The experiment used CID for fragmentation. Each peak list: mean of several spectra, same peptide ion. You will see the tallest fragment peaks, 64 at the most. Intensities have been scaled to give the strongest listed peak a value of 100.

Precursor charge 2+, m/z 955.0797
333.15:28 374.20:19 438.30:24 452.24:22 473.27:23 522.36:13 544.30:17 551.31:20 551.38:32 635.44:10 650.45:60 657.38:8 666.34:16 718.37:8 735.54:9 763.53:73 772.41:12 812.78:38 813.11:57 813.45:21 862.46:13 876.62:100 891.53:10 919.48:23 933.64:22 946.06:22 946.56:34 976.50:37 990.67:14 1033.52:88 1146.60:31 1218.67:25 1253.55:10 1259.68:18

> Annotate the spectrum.
y4 452.24 | y5 551.31 | y6 666.34 | y8 862.46 | y9 919.48 | y10 976.50 | y11 1033.52 | y12 1146.60 | y13 1259.68 | b4 438.30 | b5 551.38 | b6 650.45 | b7 763.53 | b8 876.62 | b9 933.64 | b10 990.67 | a7 735.54 | parent-18(2+) 946.06 | parent-17(2+) 946.56 | int(PLVLV) 522.36 | int(PLVLVL) 635.44

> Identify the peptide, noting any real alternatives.
KPLVLVLLGGGPVDVSFAK
Certainty: secure, 99%

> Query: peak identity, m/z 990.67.
What appears at m/z 990.67 is b10, namely the first 10 residues (KPLVLVLLGG), charge 1+.